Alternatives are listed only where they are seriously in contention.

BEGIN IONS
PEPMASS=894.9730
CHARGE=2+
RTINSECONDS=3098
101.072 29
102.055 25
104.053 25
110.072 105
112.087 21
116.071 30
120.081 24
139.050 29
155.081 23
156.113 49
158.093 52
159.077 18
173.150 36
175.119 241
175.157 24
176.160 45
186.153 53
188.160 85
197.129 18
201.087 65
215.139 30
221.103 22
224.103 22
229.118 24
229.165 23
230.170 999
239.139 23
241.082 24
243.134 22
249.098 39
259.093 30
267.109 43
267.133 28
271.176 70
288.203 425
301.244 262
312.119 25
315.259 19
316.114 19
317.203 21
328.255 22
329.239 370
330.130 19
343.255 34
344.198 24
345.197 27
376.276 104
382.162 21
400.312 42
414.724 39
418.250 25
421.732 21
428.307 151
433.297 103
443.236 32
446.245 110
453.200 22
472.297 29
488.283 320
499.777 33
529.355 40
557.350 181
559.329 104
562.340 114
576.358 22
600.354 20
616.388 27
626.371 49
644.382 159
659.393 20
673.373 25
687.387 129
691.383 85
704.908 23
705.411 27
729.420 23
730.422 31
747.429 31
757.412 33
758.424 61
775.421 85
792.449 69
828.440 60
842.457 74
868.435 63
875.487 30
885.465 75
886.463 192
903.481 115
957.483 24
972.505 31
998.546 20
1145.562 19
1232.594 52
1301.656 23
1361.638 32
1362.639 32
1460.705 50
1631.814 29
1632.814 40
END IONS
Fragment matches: 175.119 y1 +R, 288.203 y2 +I, 488.283 y4 +AE, 886.463 y8, 1145.562 y10 +MQ, 1232.594 y11 +S, 1361.638 y12 +E, 1460.705 y13 +V, 329.239 b1 +[TMT6plex]-V, 428.307 b2 +V, 557.350 b3 +E, 644.382 b4 +S, 775.421 b5 +M, 903.481 b6 +Q, 1301.656 b10, 158.093 y1-NH3, 271.176 y2-NH3, 626.371 b4-H2O, 757.412 b5-H2O, 885.465 b6-H2O, 972.505 b7-H2O, 301.244 a1, 400.312 a2, 529.355 a3, 616.388 a4, 747.429 a5, 875.487 a6, 197.129 internal TL-H2O, 201.087 internal AE, 215.139 internal TL, 229.118 internal VE, 243.134 internal EI, 101.072 Imm-Q, 102.055 Imm-E, 104.053 Imm-M, 112.087 Imm-R-NH3, 230.170 cleaved tag, 1362.639 y12 iso1
Assignment: [TMT6plex]-VVESMQSTLD[Dehydrated]AEIR [45%]; alternatively [TMT6plex]-VVESMQS[Dehydrated]TLDAEIR [35%]; alternatively [TMT6plex]-VVESMQST[Dehydrated]LDAEIR [5%]
Positional isomers that this scan does not fully resolve.

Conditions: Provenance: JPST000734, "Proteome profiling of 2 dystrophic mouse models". The material is from Mus musculus. The proteins had been digested by trypsin. MS/MS on Q Exactive, fragmentation by HCD.